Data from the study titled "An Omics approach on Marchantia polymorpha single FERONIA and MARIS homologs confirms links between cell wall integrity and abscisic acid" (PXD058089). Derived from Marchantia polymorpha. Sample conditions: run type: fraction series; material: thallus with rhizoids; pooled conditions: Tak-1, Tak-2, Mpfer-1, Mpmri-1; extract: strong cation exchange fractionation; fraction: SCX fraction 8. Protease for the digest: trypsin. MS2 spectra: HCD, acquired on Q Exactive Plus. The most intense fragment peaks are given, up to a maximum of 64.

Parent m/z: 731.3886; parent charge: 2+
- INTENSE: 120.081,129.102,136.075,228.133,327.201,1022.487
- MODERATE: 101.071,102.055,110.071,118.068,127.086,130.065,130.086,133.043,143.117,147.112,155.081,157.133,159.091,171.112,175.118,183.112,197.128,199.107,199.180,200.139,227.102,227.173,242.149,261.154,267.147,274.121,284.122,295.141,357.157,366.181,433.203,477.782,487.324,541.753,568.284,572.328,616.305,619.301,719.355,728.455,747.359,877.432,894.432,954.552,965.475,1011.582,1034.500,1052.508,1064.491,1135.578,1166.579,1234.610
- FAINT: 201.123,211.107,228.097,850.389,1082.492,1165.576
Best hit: LNVLGAFGASVGDNK
Confidence: high
PTMs: none
Theoretical neutral mass: 1460.7623 Da
Error: +0.2 ppm
Cleavages seen: 10 of 14
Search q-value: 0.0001
Measured neutral mass: 1460.763 Da
Annotation: 147.112 y(1), 261.154 y(2), 433.203 y(4), 619.301 y(6), 747.359 y(8), 894.432 y(9), 965.475 y(10), 1022.487 y(11), 1135.578 y(12), 568.284 y(12)++, 228.133 b(2), 327.201 b(3), 129.102 y(1)-H2O, 130.086 y(1)-NH3, 211.107 b(2)-NH3, 200.139 a(2), 143.117 internal-LG-CO, 171.112 internal-LG, 242.149 internal-LGA, 120.081 imm F